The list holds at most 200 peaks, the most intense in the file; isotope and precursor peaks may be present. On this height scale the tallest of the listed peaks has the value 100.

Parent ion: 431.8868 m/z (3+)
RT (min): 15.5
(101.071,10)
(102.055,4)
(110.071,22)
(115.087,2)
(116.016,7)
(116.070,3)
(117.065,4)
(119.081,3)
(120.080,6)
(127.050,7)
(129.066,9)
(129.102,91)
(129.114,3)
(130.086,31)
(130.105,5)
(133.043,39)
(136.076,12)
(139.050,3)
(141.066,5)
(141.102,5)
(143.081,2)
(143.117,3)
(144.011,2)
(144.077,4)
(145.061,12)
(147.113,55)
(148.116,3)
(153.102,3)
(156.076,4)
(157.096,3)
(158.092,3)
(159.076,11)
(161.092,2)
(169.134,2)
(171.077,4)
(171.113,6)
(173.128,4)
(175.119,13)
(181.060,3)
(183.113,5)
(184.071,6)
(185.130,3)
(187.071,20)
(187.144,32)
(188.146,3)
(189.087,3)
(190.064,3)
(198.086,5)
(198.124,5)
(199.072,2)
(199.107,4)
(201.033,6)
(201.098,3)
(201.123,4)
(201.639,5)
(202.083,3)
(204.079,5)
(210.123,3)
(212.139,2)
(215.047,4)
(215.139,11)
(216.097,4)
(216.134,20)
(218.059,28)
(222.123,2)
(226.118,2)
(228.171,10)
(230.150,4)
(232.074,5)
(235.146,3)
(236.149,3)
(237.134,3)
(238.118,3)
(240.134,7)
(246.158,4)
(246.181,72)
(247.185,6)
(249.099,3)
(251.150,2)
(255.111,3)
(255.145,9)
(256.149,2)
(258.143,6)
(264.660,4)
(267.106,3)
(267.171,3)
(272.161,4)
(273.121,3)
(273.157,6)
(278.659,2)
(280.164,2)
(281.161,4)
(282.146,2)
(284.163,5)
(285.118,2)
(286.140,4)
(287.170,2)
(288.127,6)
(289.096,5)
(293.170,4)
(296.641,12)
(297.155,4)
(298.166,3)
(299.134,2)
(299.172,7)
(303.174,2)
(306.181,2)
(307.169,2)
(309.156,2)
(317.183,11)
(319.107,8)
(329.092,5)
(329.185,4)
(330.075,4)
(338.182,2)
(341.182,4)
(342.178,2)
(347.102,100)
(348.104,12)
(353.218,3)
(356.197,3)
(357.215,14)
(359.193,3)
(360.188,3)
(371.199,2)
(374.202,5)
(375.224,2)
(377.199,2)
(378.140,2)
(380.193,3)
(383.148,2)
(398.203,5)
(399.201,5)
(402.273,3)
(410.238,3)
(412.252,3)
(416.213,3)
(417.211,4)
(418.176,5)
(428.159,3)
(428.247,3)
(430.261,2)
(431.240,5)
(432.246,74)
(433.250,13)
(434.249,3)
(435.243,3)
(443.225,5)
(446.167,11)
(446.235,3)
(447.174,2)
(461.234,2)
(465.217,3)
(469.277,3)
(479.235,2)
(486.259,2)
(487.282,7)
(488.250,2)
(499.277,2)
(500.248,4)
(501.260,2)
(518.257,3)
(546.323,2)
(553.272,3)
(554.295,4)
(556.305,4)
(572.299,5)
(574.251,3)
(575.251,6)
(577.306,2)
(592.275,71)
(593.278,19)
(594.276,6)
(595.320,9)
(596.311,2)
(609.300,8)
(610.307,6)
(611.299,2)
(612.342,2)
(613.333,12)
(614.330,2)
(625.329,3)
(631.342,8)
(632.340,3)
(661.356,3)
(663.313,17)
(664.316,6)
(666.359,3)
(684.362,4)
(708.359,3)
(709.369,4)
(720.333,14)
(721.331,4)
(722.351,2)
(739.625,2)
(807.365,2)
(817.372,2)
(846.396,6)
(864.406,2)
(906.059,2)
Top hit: SKTLGSGAC(cam)GEVK
Reliability: 99%
Runners-up: n/a
PTMs: carbamidomethylation on C9
Formula: C52H92N16O20S
Calculated monoisotopic mass: 1292.6395 Da
Measured neutral mass: 1292.639 Da
Fragment matches: 147.113 [y1]; 246.181 [y2]; 375.224 [y3]; 592.275 [y5]; 296.641 [y5^2]; 663.313 [y6]; 720.333 [y7]; 807.365 [y8]; 216.134 [b2]; 317.183 [b3]; 487.282 [b5]; 631.342 [b7]; 129.102 [y1-H2O]; 130.086 [y1-NH3]; 228.171 [y2-H2O]; 357.215 [y3-H2O]; 575.251 [y5-NH3]; 288.127 [y5-NH3^2]; 198.124 [b2-H2O]; 199.107 [b2-NH3]; 299.172 [b3-H2O]; 412.252 [b4-H2O]; 469.277 [b5-H2O]; 556.305 [b6-H2O]; 278.659 [b6-H2O^2]; 613.333 [b7-H2O]; 307.169 [b7-H2O^2]; 684.362 [b8-H2O]; 184.071 [internal GSG-H2O]; 198.086 [internal SGA-H2O]; 202.083 [internal GSG]; 216.097 [internal SGA]; 240.134 [internal LGS-H2O]; 258.143 [internal LGS]; 272.161 [internal TLG]; 273.121 [internal GSGA]; 286.140 [internal GEV]; 289.096 [internal GAC(cam)]; 329.092 [internal C(cam)GE-H2O]; 347.102 [internal C(cam)GE]; 359.193 [internal TLGS]; 446.167 [internal C(cam)GEV]; 102.055 [immonium E]; 133.043 [immonium C(cam)]; 130.105 [y1-H2O 13C]; 148.116 [y1 13C]; 247.185 [y2 13C]; 348.104 [internal C(cam)GE 13C]; 447.174 [internal C(cam)GEV 13C]; 593.278 [y5 13C]; 594.276 [y5 13C2]; 614.330 [b7-H2O 13C]; 632.340 [b7 13C]; 664.316 [y6 13C]; 721.331 [y7 13C]

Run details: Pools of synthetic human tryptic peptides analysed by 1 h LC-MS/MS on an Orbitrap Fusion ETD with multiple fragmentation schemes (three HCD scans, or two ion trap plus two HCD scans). Sample details: run type: standard. The fragmentation method was HCD. The peptides are synthetic standards.